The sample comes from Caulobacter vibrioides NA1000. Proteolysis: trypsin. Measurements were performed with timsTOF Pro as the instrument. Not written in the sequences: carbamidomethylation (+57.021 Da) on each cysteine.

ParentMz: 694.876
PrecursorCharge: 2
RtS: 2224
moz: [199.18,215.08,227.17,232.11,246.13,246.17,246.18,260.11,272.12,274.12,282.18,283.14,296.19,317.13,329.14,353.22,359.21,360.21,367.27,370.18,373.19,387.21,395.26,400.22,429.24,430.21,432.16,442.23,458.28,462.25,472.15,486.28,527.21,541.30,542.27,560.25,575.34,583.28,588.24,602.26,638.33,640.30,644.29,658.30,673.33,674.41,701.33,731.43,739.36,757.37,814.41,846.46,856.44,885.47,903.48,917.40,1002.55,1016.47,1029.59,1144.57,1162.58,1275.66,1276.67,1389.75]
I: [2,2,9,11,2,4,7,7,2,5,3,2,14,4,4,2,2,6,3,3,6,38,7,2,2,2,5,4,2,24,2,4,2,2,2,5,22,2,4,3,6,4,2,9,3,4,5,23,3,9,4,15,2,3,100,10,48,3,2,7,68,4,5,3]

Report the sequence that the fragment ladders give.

Precursor at m/z 694.876 and 2+, hence neutral mass 1387.737 Da.

For the y series, read from the C-terminus and start from water plus a proton (19.018):
y2 246.18: +227.16 = possibly K + V
y4 462.25: +216.07 = possibly D + T, or E + S
y5 575.34: +113.09 = L/I
y6 674.41: +99.07 = V
y7 731.43: +57.02 = G
y8 846.46: +115.03 = D
y9 903.48: +57.02 = G
y10 1002.55: +99.07 = V
y11 1162.58: +160.03 = C(+57.02)
y12 1275.66: +113.08 = L/I
Step from the last y ion to MH+: 113.08 = L/I

We read the b series from the N-terminus, starting from a proton (1.007):
b2 227.17: +226.16 = a gap consistent with L/I + L/I
b3 387.21: +160.04 = C(+57.02)
b4 486.28: +99.07 = V
b 814.41: +328.13 = a stretch that the mass alone does not identify

These steps get as far as LLCVGDGVL<gap 216.07><gap 227.16>, leaving the gaps open. L is written for L/I.

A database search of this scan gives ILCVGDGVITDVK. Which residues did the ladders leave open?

TD accounts for the 216.07 gap (calc. 216.075).
VK accounts for the 227.16 gap (calc. 227.163).
The whole peptide comes to 1387.738 Da, against 1387.737 measured.

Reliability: 0.99
Annotation: 199.18 -> a2, 227.17 -> b2, 232.11 -> internal CV-CO, 246.13 -> internal LC-CO, 246.18 -> y2, 260.11 -> internal CV, 274.12 -> internal LC, 317.13 -> internal CVG, 329.14 -> internal VGDG, 359.21 -> a3, 373.19 -> internal LCV, 387.21 -> b3, 430.21 -> internal LCVG, 432.16 -> internal CVGD, 458.28 -> a4, 462.25 -> y4, 486.28 -> b4, 575.34 -> y5, 638.33 -> y12^2+, 674.41 -> y6, 731.43 -> y7, 814.41 -> b8, 846.46 -> y8, 885.47 -> y9-H2O, 903.48 -> y9, 1002.55 -> y10, 1144.57 -> y11-H2O, 1162.58 -> y11, 1275.66 -> y12, 1276.67 -> y12 iso1